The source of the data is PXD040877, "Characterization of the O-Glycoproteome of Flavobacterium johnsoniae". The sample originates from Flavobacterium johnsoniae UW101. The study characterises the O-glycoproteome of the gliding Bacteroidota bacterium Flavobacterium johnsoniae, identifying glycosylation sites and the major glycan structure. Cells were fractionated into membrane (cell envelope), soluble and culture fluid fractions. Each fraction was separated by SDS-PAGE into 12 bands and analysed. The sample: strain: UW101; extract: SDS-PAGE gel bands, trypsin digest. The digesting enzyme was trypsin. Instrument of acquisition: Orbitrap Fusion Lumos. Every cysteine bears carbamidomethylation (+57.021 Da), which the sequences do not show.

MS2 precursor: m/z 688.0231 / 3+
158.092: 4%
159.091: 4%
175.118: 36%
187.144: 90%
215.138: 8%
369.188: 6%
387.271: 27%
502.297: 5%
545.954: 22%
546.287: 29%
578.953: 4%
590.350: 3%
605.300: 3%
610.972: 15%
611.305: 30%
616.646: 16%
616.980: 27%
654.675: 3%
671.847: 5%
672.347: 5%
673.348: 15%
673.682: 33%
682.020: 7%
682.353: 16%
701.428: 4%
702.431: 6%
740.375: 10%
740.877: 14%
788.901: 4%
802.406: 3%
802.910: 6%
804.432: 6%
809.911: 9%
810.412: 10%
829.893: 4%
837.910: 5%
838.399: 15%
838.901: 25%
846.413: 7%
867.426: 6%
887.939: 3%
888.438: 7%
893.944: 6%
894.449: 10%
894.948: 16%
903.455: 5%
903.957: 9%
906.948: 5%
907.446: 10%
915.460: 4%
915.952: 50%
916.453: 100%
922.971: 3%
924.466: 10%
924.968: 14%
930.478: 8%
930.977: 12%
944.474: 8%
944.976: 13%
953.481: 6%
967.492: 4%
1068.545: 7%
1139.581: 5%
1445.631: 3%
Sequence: TIPDRHWATYYRDVLR (90%)
Molecular formula: C94H140N28O25 | Precursor error: -3.4 ppm | Intensity explained: 67% | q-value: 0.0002 | Source protein: RagB/SusD domain protein (Fjoh_0404, A5FMX2) | Observed mass: 2061.047 Da
Assigned peaks: y1-NH3 (158.09) | immonium W (159.09) | y1 (175.12) | a2 (187.14) | b2 (215.14) | internal PDR (369.19) | y3 (387.27) | y4 (502.30) | y14 3+ (616.65) | y14 3+ iso1 (616.98) | y10 2+ (671.85) | y10 2+ iso1 (672.35) | prec-H2O 3+ (682.02) | prec-NH3 3+ (682.35) | y11 2+ (740.38) | y11 2+ iso1 (740.88) | y6-NH3 (804.43) | y12-NH3 2+ (809.91) | y12-NH3 2+ iso1 (810.41) | b13-NH3 2+ (829.89) | b13 2+ (838.40) | b13 2+ iso1 (838.90) | y13-NH3 2+ (867.43) | b14 2+ (887.94) | b7-H2O (888.44) | y14-H2O 2+ (915.46) | y14-NH3 2+ (915.95) | y14-NH3 2+ iso1 (916.45) | y14 2+ (924.47) | y14 2+ iso1 (924.97) | b15 2+ (944.47) | b15 2+ iso1 (944.98) | y7-NH3 (967.49) | y8-NH3 (1068.55) | y9-NH3 (1139.58)